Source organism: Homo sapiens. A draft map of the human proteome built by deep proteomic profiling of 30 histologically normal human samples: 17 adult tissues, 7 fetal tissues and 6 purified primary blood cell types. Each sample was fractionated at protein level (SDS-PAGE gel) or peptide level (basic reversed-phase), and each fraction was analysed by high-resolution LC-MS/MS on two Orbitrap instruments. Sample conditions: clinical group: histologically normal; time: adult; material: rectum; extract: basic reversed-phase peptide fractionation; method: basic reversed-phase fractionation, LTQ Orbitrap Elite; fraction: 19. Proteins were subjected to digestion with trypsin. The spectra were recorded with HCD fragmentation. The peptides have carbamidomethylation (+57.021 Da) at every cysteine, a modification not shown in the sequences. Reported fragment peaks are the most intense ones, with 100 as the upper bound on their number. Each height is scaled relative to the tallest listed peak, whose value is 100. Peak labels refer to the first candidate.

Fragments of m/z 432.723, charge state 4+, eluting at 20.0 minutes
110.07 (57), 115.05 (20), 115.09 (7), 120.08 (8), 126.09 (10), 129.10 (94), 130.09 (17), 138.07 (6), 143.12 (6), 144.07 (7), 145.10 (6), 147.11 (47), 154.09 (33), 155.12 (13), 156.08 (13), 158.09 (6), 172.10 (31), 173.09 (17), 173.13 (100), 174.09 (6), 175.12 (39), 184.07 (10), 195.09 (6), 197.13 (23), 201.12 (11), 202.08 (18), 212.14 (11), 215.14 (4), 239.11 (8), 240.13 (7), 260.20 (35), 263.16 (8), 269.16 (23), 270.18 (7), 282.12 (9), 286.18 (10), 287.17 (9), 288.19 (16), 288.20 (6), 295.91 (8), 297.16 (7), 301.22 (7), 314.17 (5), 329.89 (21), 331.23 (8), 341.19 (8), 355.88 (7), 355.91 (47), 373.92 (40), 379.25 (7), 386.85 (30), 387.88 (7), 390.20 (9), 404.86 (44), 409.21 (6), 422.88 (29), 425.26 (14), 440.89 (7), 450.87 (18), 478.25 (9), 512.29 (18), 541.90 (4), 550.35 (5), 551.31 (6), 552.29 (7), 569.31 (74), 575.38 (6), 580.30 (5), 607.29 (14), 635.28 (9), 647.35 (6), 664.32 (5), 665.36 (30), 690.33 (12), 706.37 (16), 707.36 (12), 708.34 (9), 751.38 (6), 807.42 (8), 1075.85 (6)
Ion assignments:
immonium H 110.07
b2+ 115.05
y1-NH3+ 158.09
a3+ 174.09
y1+ 175.12
b3-H2O+ 184.07
b3+ 202.08
internal-HGS 282.12
y2+ 288.20
b4-H2O+ 297.16
internal-PSR 341.19
y3+ 425.26
internal-PSRH 478.25
y4+ 512.29
y5-H2O+ 551.31
y5-NH3+ 552.29
y5+ 569.31
internal-PSRHQ[Deamidated] 607.29
y6+ 706.37
y12++ 707.36
internal-PSRHQ[Deamidated]T 708.34
y7+ 807.42
Suggested sequence: GGSLPSRHQ[Deamidated]THGSHLR
Probability correct: 98%
Bond coverage: 10 of 15 | Species: Homo sapiens